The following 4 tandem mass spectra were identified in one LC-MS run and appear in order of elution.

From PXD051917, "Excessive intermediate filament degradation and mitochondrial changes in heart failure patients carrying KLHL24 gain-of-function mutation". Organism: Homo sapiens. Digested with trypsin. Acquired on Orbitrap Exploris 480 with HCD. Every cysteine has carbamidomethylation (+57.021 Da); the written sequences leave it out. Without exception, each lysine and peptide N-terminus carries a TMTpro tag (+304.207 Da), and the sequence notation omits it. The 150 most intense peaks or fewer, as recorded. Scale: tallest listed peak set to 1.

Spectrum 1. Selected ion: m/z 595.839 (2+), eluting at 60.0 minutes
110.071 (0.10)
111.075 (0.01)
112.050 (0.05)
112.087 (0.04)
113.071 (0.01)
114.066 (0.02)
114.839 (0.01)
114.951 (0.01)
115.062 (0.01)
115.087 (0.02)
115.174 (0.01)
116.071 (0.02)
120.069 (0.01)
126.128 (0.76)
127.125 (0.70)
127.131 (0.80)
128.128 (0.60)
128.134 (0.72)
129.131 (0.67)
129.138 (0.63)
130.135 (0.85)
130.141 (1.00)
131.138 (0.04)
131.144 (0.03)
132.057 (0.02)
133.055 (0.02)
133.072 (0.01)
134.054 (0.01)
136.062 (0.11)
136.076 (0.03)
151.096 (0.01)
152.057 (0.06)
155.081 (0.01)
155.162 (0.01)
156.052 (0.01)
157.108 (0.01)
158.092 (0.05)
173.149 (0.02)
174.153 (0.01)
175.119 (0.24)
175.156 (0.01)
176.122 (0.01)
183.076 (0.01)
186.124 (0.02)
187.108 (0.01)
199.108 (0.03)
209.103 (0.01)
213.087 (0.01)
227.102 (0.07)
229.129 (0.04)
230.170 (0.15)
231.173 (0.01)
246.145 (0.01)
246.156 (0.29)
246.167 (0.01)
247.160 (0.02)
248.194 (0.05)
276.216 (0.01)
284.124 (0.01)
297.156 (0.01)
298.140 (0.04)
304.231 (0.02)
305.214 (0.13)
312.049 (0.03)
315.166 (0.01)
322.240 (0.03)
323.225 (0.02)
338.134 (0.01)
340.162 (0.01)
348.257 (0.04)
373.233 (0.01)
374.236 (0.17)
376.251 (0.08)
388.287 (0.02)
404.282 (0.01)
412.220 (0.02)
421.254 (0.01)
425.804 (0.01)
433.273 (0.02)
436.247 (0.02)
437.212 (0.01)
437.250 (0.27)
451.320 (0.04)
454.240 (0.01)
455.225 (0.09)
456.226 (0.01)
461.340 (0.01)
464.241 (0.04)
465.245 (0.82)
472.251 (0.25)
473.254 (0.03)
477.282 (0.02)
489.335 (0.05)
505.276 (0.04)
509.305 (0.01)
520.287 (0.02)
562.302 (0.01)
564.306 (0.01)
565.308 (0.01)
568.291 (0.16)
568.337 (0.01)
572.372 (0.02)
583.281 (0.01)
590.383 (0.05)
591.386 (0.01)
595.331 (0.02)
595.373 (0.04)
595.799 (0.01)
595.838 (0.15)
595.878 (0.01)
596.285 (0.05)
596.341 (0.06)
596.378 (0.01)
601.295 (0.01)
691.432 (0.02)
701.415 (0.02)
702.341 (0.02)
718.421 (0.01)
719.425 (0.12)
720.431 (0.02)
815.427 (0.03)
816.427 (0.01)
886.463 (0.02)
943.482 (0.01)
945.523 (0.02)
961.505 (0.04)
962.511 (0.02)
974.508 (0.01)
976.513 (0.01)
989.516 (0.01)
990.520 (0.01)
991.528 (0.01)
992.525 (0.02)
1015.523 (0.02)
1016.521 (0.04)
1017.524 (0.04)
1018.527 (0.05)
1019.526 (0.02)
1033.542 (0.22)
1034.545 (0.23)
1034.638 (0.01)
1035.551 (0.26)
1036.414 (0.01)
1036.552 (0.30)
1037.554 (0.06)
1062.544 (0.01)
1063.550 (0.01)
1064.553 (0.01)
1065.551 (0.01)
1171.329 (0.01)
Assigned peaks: 175.119 (y1 +R) | 246.156 (y2 +A) | 472.251 (y4 +PE) | 601.295 (y5 +E) | 702.341 (y6 +T) | 815.427 (y7 +L) | 376.251 (b1 +A) | 489.335 (b2 +L) | 590.383 (b3 +T) | 719.425 (b4 +E) | 945.523 (b6 +PE) | 157.108 (y1-H2O) | 158.092 (y1-NH3) | 229.129 (y2-NH3) | 454.240 (y4-H2O) | 455.225 (y4-NH3) | 583.281 (y5-H2O) | 572.372 (b3-H2O) | 701.415 (b4-H2O) | 348.257 (a1) | 461.340 (a2) | 691.432 (a4) | 595.838 (precursor²⁺) | 298.140 (internal PEA) | 112.087 (imm. R-NH3) | 305.214 (cleaved tag) | 126.128 (tag reporter) | 127.125 (tag reporter) | 127.131 (tag reporter) | 128.128 (tag reporter) | 128.134 (tag reporter) | 129.131 (tag reporter) | 129.138 (tag reporter) | 130.135 (tag reporter) | 130.141 (tag reporter) | 131.138 (tag reporter) | 131.144 (tag reporter) | 176.122 (y1+i) | 247.160 (y2+i) | 456.226 (y4-NH3+i) | 473.254 (y4+i) | 591.386 (b3+i) | 596.341 (precursor²⁺+i) | 720.431 (b4+i) | 816.427 (y7+i)
Plausible peptides:
  ALTEPEAR, 0.99

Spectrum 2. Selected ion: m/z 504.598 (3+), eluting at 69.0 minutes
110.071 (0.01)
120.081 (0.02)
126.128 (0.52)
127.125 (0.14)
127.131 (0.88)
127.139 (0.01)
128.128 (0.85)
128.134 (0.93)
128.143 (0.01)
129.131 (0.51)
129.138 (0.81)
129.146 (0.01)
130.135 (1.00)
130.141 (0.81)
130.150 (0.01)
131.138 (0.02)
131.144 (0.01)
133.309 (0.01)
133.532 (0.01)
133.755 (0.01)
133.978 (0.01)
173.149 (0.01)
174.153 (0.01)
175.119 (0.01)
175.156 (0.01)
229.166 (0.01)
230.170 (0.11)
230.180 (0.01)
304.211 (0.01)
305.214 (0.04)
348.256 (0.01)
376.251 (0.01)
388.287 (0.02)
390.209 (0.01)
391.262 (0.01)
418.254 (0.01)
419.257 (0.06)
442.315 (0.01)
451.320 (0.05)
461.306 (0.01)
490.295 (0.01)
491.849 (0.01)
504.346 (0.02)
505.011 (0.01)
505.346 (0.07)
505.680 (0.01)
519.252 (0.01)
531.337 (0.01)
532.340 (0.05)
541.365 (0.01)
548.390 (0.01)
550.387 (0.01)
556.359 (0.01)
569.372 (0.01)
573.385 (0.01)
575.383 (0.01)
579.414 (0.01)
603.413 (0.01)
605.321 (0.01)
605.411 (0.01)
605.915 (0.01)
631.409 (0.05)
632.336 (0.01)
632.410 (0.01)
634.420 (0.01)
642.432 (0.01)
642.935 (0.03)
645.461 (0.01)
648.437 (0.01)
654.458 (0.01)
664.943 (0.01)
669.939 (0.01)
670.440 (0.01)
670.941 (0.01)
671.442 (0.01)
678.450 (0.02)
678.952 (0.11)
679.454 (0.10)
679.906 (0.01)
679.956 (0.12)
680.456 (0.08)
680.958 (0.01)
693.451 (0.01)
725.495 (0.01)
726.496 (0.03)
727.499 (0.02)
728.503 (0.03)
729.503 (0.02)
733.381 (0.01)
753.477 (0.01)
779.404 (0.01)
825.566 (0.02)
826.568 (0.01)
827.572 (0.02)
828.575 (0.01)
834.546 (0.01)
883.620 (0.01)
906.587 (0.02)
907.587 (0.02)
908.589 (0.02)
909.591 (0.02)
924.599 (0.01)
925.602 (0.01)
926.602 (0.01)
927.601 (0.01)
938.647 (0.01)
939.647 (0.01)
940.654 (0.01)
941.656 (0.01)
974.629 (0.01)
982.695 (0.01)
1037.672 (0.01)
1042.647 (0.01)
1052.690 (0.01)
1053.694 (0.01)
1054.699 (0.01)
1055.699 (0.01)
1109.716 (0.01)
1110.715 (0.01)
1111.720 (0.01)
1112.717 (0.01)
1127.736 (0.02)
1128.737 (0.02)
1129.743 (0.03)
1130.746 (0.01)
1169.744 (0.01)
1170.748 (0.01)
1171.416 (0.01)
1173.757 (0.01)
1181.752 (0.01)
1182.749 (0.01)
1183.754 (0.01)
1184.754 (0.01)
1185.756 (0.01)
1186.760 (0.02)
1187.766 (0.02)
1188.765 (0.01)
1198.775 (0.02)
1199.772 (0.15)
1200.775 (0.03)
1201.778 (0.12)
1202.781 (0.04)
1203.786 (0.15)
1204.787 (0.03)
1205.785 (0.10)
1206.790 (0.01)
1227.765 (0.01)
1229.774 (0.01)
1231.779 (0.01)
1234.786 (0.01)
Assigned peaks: 175.119 (y1 +R) | 390.209 (y3 +SQ) | 519.252 (y4 +E) | 632.336 (y5 +L) | 779.404 (y6 +F) | 376.251 (b1 +A) | 490.295 (b2 +N) | 605.321 (b3 +D) | 733.381 (b4 +Q) | 348.256 (a1) | 120.081 (imm. F) | 305.214 (cleaved tag) | 126.128 (tag reporter) | 127.125 (tag reporter) | 127.131 (tag reporter) | 127.139 (tag reporter) | 128.128 (tag reporter) | 128.134 (tag reporter) | 128.143 (tag reporter) | 129.131 (tag reporter) | 129.138 (tag reporter) | 130.135 (tag reporter) | 130.141 (tag reporter) | 131.138 (tag reporter) | 131.144 (tag reporter)
Plausible peptides:
  ANDQFLESQR, 0.90

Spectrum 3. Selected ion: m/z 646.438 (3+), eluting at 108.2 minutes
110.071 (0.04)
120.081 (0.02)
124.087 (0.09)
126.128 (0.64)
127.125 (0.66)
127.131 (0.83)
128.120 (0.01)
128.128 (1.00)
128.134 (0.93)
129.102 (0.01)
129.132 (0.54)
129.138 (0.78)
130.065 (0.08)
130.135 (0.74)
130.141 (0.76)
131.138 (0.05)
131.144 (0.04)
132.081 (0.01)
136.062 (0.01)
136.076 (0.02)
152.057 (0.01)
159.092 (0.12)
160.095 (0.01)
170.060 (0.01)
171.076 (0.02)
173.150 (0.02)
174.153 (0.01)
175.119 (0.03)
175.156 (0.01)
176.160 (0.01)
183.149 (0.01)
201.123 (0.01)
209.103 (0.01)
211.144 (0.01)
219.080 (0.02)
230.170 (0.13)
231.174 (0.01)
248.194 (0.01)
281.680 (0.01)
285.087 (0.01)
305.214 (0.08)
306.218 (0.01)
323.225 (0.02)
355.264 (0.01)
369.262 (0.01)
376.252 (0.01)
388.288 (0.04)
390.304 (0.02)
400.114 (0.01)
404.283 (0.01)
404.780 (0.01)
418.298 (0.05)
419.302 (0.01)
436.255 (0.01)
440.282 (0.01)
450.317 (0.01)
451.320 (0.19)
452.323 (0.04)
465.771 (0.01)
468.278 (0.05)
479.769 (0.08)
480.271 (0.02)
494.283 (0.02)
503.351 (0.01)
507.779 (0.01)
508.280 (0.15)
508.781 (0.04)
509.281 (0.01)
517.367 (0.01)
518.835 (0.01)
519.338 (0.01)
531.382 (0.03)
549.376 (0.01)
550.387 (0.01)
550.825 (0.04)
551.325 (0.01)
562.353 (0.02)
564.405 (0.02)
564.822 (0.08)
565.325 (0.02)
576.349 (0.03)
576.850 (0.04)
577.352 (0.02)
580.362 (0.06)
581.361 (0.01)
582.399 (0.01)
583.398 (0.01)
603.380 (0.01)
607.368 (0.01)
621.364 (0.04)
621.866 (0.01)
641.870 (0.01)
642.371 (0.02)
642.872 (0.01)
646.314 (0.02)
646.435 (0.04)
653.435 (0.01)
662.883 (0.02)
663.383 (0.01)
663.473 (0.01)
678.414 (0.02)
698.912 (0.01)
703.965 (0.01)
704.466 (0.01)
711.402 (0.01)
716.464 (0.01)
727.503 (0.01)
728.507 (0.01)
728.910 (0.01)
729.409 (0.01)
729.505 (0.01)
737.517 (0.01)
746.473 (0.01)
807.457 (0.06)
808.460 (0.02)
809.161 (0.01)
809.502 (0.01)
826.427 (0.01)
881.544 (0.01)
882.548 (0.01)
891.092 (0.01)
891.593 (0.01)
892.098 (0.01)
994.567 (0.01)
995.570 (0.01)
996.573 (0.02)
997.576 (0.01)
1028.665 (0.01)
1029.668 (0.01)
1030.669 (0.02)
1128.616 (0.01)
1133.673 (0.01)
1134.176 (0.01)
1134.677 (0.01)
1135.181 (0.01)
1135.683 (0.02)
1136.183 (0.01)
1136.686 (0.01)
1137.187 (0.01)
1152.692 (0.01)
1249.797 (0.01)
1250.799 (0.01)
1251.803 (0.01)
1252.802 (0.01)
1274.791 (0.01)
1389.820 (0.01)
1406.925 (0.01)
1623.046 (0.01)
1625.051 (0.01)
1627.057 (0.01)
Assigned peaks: 451.320 (y1 +K) | 550.387 (y2 +V) | 663.473 (y3 +L) | 1406.925 (y7) | 703.965 (y7²⁺) | 418.298 (b1 +I) | 531.382 (b2 +I) | 727.503 (b4 +PV) | 390.304 (a1) | 646.435 (precursor³⁺) | 305.214 (cleaved tag) | 126.128 (tag reporter) | 127.125 (tag reporter) | 127.131 (tag reporter) | 128.128 (tag reporter) | 128.134 (tag reporter) | 129.132 (tag reporter) | 129.138 (tag reporter) | 130.135 (tag reporter) | 130.141 (tag reporter) | 131.138 (tag reporter) | 131.144 (tag reporter) | 306.218 (cleaved tag+i) | 419.302 (b1+i) | 452.323 (y1+i) | 704.466 (y7²⁺+i)
Plausible peptides:
  IIPVDKLVK, 0.90

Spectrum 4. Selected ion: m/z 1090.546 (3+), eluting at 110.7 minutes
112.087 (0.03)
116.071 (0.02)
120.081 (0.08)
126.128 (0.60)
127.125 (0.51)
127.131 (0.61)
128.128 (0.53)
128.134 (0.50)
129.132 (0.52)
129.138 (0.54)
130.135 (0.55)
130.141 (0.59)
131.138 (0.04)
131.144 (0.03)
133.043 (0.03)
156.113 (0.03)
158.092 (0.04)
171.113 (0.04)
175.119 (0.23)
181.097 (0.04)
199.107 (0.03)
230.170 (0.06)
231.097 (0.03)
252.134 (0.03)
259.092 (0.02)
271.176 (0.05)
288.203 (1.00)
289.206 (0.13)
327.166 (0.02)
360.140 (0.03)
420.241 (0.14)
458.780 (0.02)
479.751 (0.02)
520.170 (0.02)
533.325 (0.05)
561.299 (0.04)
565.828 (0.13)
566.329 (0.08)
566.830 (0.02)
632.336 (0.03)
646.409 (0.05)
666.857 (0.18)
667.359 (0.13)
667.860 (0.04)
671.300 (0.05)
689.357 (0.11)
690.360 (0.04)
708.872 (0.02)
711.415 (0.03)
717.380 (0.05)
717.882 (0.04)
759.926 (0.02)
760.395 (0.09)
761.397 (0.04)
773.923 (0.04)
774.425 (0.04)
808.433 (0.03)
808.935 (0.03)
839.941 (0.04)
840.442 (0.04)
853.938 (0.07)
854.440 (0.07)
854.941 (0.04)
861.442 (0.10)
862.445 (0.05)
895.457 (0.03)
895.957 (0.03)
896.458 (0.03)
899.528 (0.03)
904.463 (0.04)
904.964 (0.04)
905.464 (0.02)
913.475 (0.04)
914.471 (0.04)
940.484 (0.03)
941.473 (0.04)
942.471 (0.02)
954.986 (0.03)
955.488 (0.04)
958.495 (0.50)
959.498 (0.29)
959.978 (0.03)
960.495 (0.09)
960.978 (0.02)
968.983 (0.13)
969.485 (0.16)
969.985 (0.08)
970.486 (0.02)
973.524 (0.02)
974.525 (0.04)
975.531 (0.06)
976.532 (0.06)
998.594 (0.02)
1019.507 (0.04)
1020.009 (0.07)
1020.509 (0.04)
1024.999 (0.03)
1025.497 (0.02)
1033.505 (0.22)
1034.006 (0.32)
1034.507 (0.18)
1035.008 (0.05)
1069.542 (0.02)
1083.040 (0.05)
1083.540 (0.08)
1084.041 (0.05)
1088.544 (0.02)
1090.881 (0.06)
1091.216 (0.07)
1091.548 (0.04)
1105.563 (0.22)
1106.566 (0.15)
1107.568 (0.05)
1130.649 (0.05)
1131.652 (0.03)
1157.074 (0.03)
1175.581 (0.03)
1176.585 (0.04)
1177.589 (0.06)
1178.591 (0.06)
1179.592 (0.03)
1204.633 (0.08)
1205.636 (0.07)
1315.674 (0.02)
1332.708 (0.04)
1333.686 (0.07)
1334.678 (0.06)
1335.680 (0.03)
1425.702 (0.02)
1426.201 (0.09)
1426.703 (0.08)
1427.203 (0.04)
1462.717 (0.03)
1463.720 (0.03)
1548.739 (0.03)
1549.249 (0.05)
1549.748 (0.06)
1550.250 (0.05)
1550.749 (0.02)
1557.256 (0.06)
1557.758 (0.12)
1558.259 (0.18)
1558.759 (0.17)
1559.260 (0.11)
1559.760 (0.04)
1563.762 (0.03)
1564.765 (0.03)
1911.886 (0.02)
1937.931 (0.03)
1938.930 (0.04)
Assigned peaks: 175.119 (y1 +R) | 288.203 (y2 +L) | 561.299 (y5 +GTD) | 632.336 (y6 +A) | 689.357 (y7 +G) | 760.395 (y8 +A) | 861.442 (y9 +T) | 958.495 (y10 +P) | 479.751 (y10²⁺) | 1105.563 (y11 +F) | 1204.633 (y12 +V) | 1333.686 (y13 +E) | 1462.717 (y14 +E) | 1563.762 (y15 +T) | 1937.931 (y18 +TLC) | 1425.702 (y26²⁺) | 420.241 (b1 +D) | 533.325 (b2 +L) | 646.409 (b3 +L) | 458.780 (b5²⁺ +NR) | 1130.649 (b7 +VD) | 565.828 (b7²⁺) | 1332.708 (b9 +SD) | 666.857 (b9²⁺) | 717.380 (b10²⁺ +T) | 773.923 (b11²⁺ +L) | 853.938 (b12²⁺ +C) | 904.463 (b13²⁺ +T) | 968.983 (b14²⁺ +E) | 1033.505 (b15²⁺ +E) | 1083.040 (b16²⁺ +V) | 158.092 (y1-NH3) | 271.176 (y2-NH3) | 940.484 (y10-H2O) | 941.473 (y10-NH3) | 1088.544 (y11-NH3) | 899.528 (b5-NH3) | 998.594 (b6-NH3) | 1315.674 (b9-NH3) | 708.872 (b10-NH3²⁺) | 895.457 (b13-H2O²⁺) | 959.978 (b14-H2O²⁺) | 1024.999 (b15-NH3²⁺) | 171.113 (internal PT-CO) | 181.097 (internal PT-H2O) | 199.107 (internal PT) | 231.097 (internal TE) | 259.092 (internal EE) | 327.166 (internal PTAG) | 360.140 (internal TEE) | 520.170 (internal CTEE) | 112.087 (imm. R-NH3) | 120.081 (imm. F) | 133.043 (imm. C(cam)) | 126.128 (tag reporter) | 127.125 (tag reporter) | 127.131 (tag reporter) | 128.128 (tag reporter) | 128.134 (tag reporter) | 129.132 (tag reporter) | 129.138 (tag reporter) | 130.135 (tag reporter) | 130.141 (tag reporter) | 131.138 (tag reporter) | 131.144 (tag reporter) | 289.206 (y2+i) | 566.329 (b7²⁺+i) | 566.830 (b7²⁺+2i) | 667.359 (b9²⁺+i) | 667.860 (b9²⁺+2i) | 690.360 (y7+i) | 717.882 (b10²⁺+i) | 761.397 (y8+i) | 774.425 (b11²⁺+i) | 854.440 (b12²⁺+i) | 854.941 (b12²⁺+2i) | 862.445 (y9+i) | 895.957 (b13-H2O²⁺+i) | 896.458 (b13-H2O²⁺+2i) | 904.964 (b13²⁺+i) | 905.464 (b13²⁺+2i) | 942.471 (y10-NH3+i) | 959.498 (y10+i) | 960.495 (y10+2i) | 969.485 (b14²⁺+i) | 969.985 (b14²⁺+2i) | 970.486 (b14²⁺+3i) | 1025.497 (b15-NH3²⁺+i) | 1034.006 (b15²⁺+i) | 1034.507 (b15²⁺+2i) | 1035.008 (b15²⁺+3i) | 1083.540 (b16²⁺+i) | 1084.041 (b16²⁺+2i) | 1106.566 (y11+i) | 1107.568 (y11+2i) | 1131.652 (b7+i) | 1205.636 (y12+i) | 1334.678 (y13+i) | 1335.680 (y13+2i) | 1463.720 (y14+i) | 1564.765 (y15+i) | 1938.930 (y18+i)
Plausible peptides:
  DLLNRVDSDTLCTEEVFPTAGAGTDLR, 0.99